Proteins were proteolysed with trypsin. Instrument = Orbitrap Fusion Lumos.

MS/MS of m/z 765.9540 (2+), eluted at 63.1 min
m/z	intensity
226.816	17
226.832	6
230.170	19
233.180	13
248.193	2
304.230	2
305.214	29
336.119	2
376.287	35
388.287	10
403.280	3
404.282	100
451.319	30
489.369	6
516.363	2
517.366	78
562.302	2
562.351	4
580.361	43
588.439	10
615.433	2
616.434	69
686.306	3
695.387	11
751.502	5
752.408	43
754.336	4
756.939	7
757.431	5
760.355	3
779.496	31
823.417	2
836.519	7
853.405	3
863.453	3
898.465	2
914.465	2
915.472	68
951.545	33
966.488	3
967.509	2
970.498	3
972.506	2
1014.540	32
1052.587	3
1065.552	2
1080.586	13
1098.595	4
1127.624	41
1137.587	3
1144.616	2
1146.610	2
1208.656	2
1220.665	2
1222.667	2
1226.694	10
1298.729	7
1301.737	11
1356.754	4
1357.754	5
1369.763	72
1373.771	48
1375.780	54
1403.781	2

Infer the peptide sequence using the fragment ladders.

The precursor's neutral mass is 1529.893 Da, given m/z 765.9540 and charge 2+.

y ions read from the C-terminal end; the starting point is water plus a proton (19.018):
y1 451.319: +432.301 = K(+304.21)
y2 580.361: +129.042 = E
y3 695.387: +115.026 = D
y4 752.408: +57.021 = G
y5 915.472: +163.064 = Y
y6 1014.540: +99.068 = V
y7 1127.624: +113.084 = L/I
Intact peptide (MH+) less the final y ion: 403.28 = V with the terminal +304.21

b ladder, read from the N-terminal end, beginning with a proton (1.007):
b1 404.282: +403.275 = V with the terminal +304.21
b2 517.366: +113.084 = L/I
b3 616.434: +99.068 = V
b4 779.496: +163.062 = Y
b5 836.519: +57.023 = G
b6 951.545: +115.026 = D
b7 1080.586: +129.041 = E
Going from the last b ion to the whole peptide (MH+ minus water): 432.30 = K(+304.21)

Sequence matched: (+304.21)-VLVYGDEK(+304.21) (theoretical mass 1529.895 Da). The mass differences alone cannot distinguish L from I.

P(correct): 0.99
Fragment ions: {"404.28": "b1", "517.37": "b2", "616.43": "b3", "915.47": "y5", "752.41": "y4", "580.36": "y2", "1127.62": "y7", "376.29": "a1", "951.55": "b6", "1014.54": "y6", "779.50": "b4", "451.32": "y1", "305.21": "tag ion", "1080.59": "b7", "695.39": "y3", "588.44": "a3", "836.52": "b5", "489.37": "a2", "751.50": "a4", "562.35": "y2-18", "1052.59": "a7", "336.12": "int. YGD"}